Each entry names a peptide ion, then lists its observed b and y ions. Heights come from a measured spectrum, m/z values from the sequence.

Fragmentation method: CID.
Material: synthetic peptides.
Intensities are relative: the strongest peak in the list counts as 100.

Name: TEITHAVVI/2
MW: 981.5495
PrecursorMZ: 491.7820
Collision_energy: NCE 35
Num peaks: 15
231.170 49 y2
327.166 2 b6^2+
330.239 1 y3
344.182 18 b3
376.701 10 b7^2+
401.276 1 y4
426.235 85 b8^2+
441.258 1 y8^2+
445.229 2 b4
538.335 2 y5
582.288 3 b5
639.382 3 y6
653.325 2 b6
752.394 100 b7
851.462 76 b8

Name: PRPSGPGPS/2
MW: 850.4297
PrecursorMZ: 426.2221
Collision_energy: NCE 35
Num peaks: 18
203.103 44 y2
219.627 2 b4^2+
254.161 100 b2
260.124 6 y3
296.664 4 b6^2+
325.174 13 b7^2+
351.214 3 b3
357.177 30 y4
373.701 71 b8^2+
377.696 4 y8^2+
414.198 18 y5
438.246 8 b4
495.267 28 b5
501.230 2 y6
592.320 6 b6
598.283 93 y7
649.342 69 b7
754.384 2 y8

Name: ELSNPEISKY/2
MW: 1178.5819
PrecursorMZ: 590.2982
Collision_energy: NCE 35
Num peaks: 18
182.081 7 y1
243.134 7 b2
310.176 8 y2
330.166 27 b3
368.697 4 y6^2+
397.208 19 y3
425.719 10 y7^2+
444.209 7 b4
499.761 13 b9^2+
510.292 6 y4
639.335 2 y5
670.304 3 b6
736.388 100 y6
783.388 6 b7
850.430 9 y7
870.420 5 b8
937.463 1 y8
998.515 14 b9

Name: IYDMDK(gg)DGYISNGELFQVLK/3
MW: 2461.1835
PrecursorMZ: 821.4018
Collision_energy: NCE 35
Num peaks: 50
244.166 1 y4^2+
260.197 5 y2
277.155 9 b2
317.700 1 y5^2+
359.265 9 y3
374.242 3 y6^2+
392.182 14 b3
438.763 1 y7^2+
440.697 3 b6^2+
467.274 3 y8^2+
487.324 17 y4
498.211 3 b7^2+
523.222 4 b4
524.295 3 y9^2+
526.721 2 b8^2+
567.811 12 y10^2+
608.253 11 b9^2+
624.353 6 y11^2+
634.392 43 y5
638.249 11 b5
664.795 17 b10^2+
705.885 12 y12^2+
708.311 26 b11^2+
734.396 9 y13^2+
747.476 41 y6
765.332 22 b12^2+
791.909 9 y14^2+
793.843 20 b13^2+
858.365 19 b14^2+
876.519 18 y7
880.387 12 b6
912.978 8 y15^2+
914.907 4 b15^2+
933.540 47 y8
970.492 20 y16^2+
988.441 12 b16^2+
995.414 12 b7
1036.012 26 y17^2+
1047.583 25 y9
1052.435 17 b8
1093.525 100 y18^2+
1102.004 29 b18^2+
1134.615 53 y10
1158.546 31 b19^2+
1175.057 10 y19^2+
1215.499 28 b9
1247.699 5 y11
1328.583 14 b10
1415.615 9 b11
1467.784 2 y13

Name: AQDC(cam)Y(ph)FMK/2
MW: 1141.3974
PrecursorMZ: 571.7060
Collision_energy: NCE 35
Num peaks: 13
200.103 13 b2
278.153 4 y2
315.130 5 b3
425.222 5 y3
472.158 5 y6^2+
475.161 2 b4
536.187 14 y7^2+
668.251 6 y4
718.190 1 b5
828.282 17 y5
865.259 10 b6
943.309 100 y6
996.299 10 b7

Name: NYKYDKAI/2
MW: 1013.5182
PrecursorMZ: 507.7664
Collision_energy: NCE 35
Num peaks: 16
203.139 14 y2
278.114 7 b2
331.234 5 y3
342.653 1 b5^2+
369.213 8 y6^2+
406.208 61 b3
442.219 83 b7^2+
446.261 6 y4
450.745 100 y7^2+
569.272 4 b4
609.324 17 y5
684.299 6 b5
737.419 24 y6
812.394 27 b6
883.431 5 b7
900.483 5 y7

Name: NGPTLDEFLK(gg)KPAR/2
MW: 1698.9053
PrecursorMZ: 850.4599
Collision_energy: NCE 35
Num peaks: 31
246.156 2 y2
343.209 75 y3
370.172 4 b4
471.304 86 y4
483.256 2 b5
487.301 5 y7^2+
551.822 11 y8^2+
598.283 15 b6
609.336 8 y9^2+
615.312 1 b10^2+
665.878 20 y10^2+
679.359 3 b11^2+
713.442 67 y5
716.401 4 y11^2+
727.326 9 b7
763.404 3 b13^2+
764.928 83 y12^2+
793.438 100 y13^2+
826.526 59 y6
874.394 3 b8
973.594 46 y7
987.478 9 b9
1102.637 81 y8
1217.664 91 y9
1229.616 46 b10
1330.748 17 y10
1357.711 31 b11
1431.795 6 y11
1454.764 2 b12
1525.801 7 b13
1528.848 1 y12

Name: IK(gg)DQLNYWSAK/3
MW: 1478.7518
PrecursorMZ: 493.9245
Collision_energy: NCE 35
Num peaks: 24
147.113 4 y1
218.150 9 y2
246.134 2 y4^2+
300.161 7 b4^2+
305.182 34 y3
327.666 26 y5^2+
356.229 61 b2
356.703 25 b5^2+
384.687 54 y6^2+
413.725 73 b6^2+
441.229 17 y7^2+
471.256 13 b3
562.772 15 y9^2+
588.296 7 b8^2+
599.315 67 b4
631.812 12 b9^2+
654.325 94 y5
667.330 3 b10^2+
683.841 8 y10^2+
712.399 31 b5
768.367 100 y6
826.442 14 b6
881.452 2 y7
989.505 1 b7

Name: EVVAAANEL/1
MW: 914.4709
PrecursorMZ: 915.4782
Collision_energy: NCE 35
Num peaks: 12
328.187 2 b3
375.187 1 y3
399.224 4 b4
446.225 4 y4
470.261 11 b5
517.262 15 y5
541.298 26 b6
588.299 16 y6
655.341 20 b7
687.367 20 y7
784.384 100 b8
786.436 3 y8

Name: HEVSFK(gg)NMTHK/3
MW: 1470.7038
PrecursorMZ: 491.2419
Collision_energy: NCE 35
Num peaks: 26
147.113 4 y1
227.108 3 b4^2+
258.634 2 y4^2+
267.109 18 b2
284.172 4 y2
300.642 1 b5^2+
315.655 4 y5^2+
366.177 8 b3
385.219 15 y3
421.711 17 b6^2+
436.724 20 y6^2+
453.209 75 b4
478.733 100 b7^2+
510.258 6 y7^2+
516.260 18 y4
544.253 9 b8^2+
553.774 12 y8^2+
594.777 14 b9^2+
600.278 16 b5
603.308 38 y9^2+
630.303 35 y5
663.306 37 b10^2+
667.830 34 y10^2+
842.416 3 b6
872.441 2 y6
1106.541 1 y8

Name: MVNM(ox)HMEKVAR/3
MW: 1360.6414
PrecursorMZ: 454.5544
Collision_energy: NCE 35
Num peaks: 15
175.119 3 y1
231.116 7 b2
345.224 3 y3
367.205 5 y6^2+
435.734 7 y7^2+
445.172 16 b7^2+
473.319 5 y4
509.219 6 b8^2+
558.754 7 b9^2+
566.273 100 y9^2+
594.272 5 b10^2+
602.362 2 y5
615.808 44 y10^2+
629.253 1 b5
733.403 2 y6